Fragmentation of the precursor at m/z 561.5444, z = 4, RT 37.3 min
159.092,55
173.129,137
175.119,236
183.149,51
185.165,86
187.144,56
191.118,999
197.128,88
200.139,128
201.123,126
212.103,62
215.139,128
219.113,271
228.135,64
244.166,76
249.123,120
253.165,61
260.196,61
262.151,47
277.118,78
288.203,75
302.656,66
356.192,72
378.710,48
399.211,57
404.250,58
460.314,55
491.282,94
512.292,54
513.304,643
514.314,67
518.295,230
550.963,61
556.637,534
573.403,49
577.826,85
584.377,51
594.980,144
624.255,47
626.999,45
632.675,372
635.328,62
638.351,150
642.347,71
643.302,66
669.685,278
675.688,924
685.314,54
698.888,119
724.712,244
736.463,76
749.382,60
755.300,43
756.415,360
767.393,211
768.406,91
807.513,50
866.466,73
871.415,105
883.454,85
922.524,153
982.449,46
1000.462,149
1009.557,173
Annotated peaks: y1 +R (175.119) | y2 +S (262.151) | y3 +H (399.211) | y4 +L (512.292) | y6 +PF (756.415) | y6²⁺ (378.710) | y8²⁺ +IR (513.304) | y9²⁺ +E (577.826) | y10²⁺ +E (642.347) | y11²⁺ +L (698.888) | y12³⁺ +R (518.295) | y13³⁺ +D (556.637) | y14³⁺ +D (594.980) | y15³⁺ +L (632.675) | y16³⁺ +E (675.688) | y17³⁺ +F (724.712) | b2 +AF (219.113) | y14-NH3²⁺ (883.454) | a2 (191.118) | int(FE-CO) (249.123) | int(FE) (277.118) | int(IRPF) (514.314)
Call: AFELDDRLEEIRPFLHSR, very high, 99%
Monoisotopic mass: 2242.1495 Da | Precursor error: -0.4 ppm | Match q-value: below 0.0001 | Protein: 26S proteasome regulatory subunit RPN3 (EmuJ_000395500, A0A068Y3Q4) | Organism: Echinococcus multilocularis | Order not shown by the fragments: I11-R12, P13-F14

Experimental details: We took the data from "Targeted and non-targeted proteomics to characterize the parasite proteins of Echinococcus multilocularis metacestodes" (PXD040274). Sample from Echinococcus multilocularis. The study characterises the proteome of in vitro grown Echinococcus multilocularis metacestodes, comparing vesicle tissue, vesicle fluid and conditioned culture medium, plus vesicle fluid from infected mice, and uses targeted proteomics to follow uptake of HA-tagged antigen B subunits. Sample details: material: metacestode vesicle tissue; method: nanoLC C18, Q Exactive, data-dependent label-free. Proteins were digested with trypsin. The fragmentation method was HCD.